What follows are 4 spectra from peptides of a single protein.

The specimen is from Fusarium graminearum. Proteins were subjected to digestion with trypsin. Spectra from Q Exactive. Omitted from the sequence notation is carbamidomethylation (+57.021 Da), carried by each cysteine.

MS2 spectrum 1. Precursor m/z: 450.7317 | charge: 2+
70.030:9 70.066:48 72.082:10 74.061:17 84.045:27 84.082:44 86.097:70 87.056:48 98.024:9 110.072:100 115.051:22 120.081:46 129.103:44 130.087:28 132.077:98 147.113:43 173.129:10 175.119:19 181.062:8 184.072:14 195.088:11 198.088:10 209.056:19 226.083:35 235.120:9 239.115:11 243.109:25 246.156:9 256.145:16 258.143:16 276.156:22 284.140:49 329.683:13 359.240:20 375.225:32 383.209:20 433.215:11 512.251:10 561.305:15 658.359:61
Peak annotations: 147.113: y1 +K; 276.156: y2 +E; 375.225: y3 +V; 561.305: y4 +W; 658.359: y5 +P; 329.683: y5^2; 243.109: b2 +NQ; 129.103: y1-H2O; 130.087: y1-NH3; 258.143: y2-H2O; 226.083: b2-NH3; 87.056: a1; 383.209: int PWV; 512.251: int PWVE; 70.066: immonium P; 72.082: immonium V; 84.045: immonium E-H2O; 84.082: immonium K-NH3
Top candidate: NQPWVEK
Match probability: 99%
Also possible: nothing close

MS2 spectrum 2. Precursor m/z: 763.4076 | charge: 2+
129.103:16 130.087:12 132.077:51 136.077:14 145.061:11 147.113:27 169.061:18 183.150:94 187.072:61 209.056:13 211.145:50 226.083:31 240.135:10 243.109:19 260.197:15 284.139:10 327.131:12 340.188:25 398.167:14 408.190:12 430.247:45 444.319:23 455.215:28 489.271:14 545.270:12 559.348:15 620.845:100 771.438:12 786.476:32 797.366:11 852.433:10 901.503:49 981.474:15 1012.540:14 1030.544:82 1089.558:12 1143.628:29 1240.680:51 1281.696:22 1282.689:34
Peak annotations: 147.113: y1 +K; 260.197: y2 +I; 444.319: y4 +AL; 559.348: y5 +D; 786.476: y8 +GAV; 901.503: y9 +D; 1030.544: y10 +E; 1143.628: y11 +L; 1240.680: y12 +P; 620.845: y12^2; 187.072: b2 +EG; 797.366: b8; 129.103: y1-H2O; 130.087: y1-NH3; 1012.540: y10-H2O; 169.061: b2-H2O; 183.150: int PL-CO; 211.145: int PL; 340.188: int PLE; 455.215: int PLED
Top candidate: EGVPLEDGAVDALIK
Match probability: 99%
Also possible: nothing close

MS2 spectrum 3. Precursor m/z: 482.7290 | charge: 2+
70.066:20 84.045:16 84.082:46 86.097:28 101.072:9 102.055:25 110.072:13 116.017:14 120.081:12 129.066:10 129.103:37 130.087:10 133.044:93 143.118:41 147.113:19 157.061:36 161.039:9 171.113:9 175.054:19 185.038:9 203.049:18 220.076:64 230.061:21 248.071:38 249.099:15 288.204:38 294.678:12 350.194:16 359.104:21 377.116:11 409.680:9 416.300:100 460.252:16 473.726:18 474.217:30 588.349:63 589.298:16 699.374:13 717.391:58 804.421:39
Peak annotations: 147.113: y1 +K; 416.300: y3 +LR; 588.349: y5 +GD; 294.678: y5^2; 717.391: y6 +E; 804.421: y7 +S; 248.071: b2 +CS; 377.116: b3 +E; 409.680: b7^2; 129.103: y1-H2O; 130.087: y1-NH3; 350.194: y6-H2O^2; 230.061: b2-H2O; 359.104: b3-H2O; 133.044: a1; 220.076: a2; 473.726: parent-H2O^2; 474.217: parent-NH3^2; 84.045: immonium E-H2O; 84.082: immonium K-NH3; 86.097: immonium L/I; 102.055: immonium E
Top candidate: CSEGDLRK
Match probability: 99%
Also possible: nothing close

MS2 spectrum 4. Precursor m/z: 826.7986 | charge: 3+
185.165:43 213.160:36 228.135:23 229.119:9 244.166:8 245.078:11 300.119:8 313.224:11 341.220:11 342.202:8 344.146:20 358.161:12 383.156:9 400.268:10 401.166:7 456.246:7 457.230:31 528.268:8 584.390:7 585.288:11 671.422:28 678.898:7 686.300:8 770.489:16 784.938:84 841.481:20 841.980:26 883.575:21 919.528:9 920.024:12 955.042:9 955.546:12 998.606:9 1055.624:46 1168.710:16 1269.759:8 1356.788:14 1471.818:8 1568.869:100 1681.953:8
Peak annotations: 244.166: y2 +PK; 400.268: y3 +R; 584.390: y5 +AI; 671.422: y6 +S; 770.489: y7 +V; 883.575: y8 +L; 998.606: y9 +D; 1055.624: y10 +G; 1168.710: y11 +I; 1269.759: y12 +T; 1356.788: y13 +S; 678.898: y13^2; 1471.818: y14 +D; 1568.869: y15 +P; 784.938: y15^2; 1681.953: y16 +I; 841.481: y16^2; 919.528: y18^2 +GV; 955.042: y19^2 +A; 213.160: b2 +IV; 342.202: b3 +E; 457.230: b4 +D; 185.165: a2; 228.135: int AGV; 229.119: int VE; 245.078: int ED; 300.119: int PDS; 341.220: int IAGV; 344.146: int VED; 358.161: int EDI; 401.166: int PDST; 841.980: y16^2 M+1; 920.024: y18^2 M+1; 955.546: y19^2 M+1
Top candidate: IVEDIAGVIPDSTIGDLVSAIRPK
Match probability: 99%
Also possible: nothing close

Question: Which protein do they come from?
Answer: Replication factor C subunit 2 (FUG_LOCUS257669, A0A2H3G6U9, Gibberella zeae).

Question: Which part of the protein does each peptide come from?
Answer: NQPWVEK (32-38), EGVPLEDGAVDALIK (216-230), CSEGDLRK (231-238), IVEDIAGVIPDSTIGDLVSAIRPK (276-299).

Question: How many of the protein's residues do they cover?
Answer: The coverage comes to 54 of 382 residues, or 14%.